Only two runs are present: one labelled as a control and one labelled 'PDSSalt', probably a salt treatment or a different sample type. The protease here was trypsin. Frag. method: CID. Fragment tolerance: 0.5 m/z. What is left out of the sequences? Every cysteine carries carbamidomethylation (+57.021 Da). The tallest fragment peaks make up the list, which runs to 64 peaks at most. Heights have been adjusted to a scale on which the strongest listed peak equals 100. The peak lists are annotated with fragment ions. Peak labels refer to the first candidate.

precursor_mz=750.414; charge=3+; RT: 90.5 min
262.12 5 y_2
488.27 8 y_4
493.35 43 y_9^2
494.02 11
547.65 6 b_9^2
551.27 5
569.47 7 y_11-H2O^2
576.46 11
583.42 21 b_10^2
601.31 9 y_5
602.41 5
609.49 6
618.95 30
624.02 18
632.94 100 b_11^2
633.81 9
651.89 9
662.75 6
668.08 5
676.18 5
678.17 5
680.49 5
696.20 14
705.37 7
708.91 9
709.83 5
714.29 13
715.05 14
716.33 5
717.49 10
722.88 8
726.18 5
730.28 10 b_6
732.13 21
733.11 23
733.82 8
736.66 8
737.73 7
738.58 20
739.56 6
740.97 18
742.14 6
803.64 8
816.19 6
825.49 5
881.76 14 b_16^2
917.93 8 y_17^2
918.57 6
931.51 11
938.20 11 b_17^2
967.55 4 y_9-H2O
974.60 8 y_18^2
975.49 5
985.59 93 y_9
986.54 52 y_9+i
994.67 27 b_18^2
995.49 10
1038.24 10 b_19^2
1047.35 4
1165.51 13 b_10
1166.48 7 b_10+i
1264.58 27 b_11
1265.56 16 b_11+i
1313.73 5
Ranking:
1) DWLDLSLNHAVPSSLLILSR 99%
Mods: none
Monoisotopic mass: 2248.2216 Da
Matched intensity: 56%
Bond coverage: 11 of 19
Order taken from the database: D1-W2, D4-S6, L7-H9, P12-L15